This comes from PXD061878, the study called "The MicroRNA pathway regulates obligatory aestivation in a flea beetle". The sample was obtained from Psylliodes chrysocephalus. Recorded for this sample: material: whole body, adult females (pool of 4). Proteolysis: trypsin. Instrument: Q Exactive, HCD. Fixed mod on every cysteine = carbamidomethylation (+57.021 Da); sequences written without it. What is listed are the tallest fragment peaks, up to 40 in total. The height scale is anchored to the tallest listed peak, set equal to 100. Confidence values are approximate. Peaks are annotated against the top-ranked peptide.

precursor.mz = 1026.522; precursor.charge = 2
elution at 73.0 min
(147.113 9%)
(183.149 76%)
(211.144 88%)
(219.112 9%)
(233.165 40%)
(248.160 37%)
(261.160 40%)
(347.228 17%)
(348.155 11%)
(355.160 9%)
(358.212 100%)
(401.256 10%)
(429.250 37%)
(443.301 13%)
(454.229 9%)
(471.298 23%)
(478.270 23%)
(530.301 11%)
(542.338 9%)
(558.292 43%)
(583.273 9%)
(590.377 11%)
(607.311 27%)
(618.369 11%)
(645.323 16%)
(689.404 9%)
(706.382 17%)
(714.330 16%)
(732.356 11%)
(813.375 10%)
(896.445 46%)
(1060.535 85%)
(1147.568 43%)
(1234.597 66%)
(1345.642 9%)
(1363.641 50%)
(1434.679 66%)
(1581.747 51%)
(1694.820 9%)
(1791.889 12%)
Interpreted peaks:
* 147.113 = y1 +K
* 248.160 = y2 +T
* 347.228 = y3 +V
* 478.270 = y4 +M
* 607.311 = y5 +E
* 706.382 = y6 +V
* 1060.535 = y9 +PQE
* 1147.568 = y10 +S
* 1234.597 = y11 +S
* 1363.641 = y12 +E
* 1434.679 = y13 +A
* 1581.747 = y14 +F
* 1694.820 = y15 +L
* 1791.889 = y16 +P
* 896.445 = y16^2
* 261.160 = b2 +LF
* 358.212 = b3 +P
* 471.298 = b4 +L
* 618.369 = b5 +F
* 689.404 = b6 +A
* 1345.642 = y12-H2O
* 233.165 = a2
* 443.301 = a4
* 183.149 = int. PL-CO
* 211.144 = int. PL
* 219.112 = int. FA
* 348.155 = int. FAE
* 355.160 = int. PQE
* 429.250 = int. PLFA
* 454.229 = int. PQEV
* 558.292 = int. PLFAE
* 583.273 = int. PQEVE
* 645.323 = int. PLFAES
Ranking:
1) LFPLFAESSPQEVEMVTK | 99%
Modified residues: none | Calculated mass: 2051.0285 Da | Intensity explained: 93% | Cleavages seen: 14 of 17 | From protein: Carboxylic ester hydrolase (PSYICH_LOCUS3171, A0A9P0CPX3) | Location: 473-490 | Protein's organism: Psylliodes chrysocephalus | Observed mass: 2051.029 Da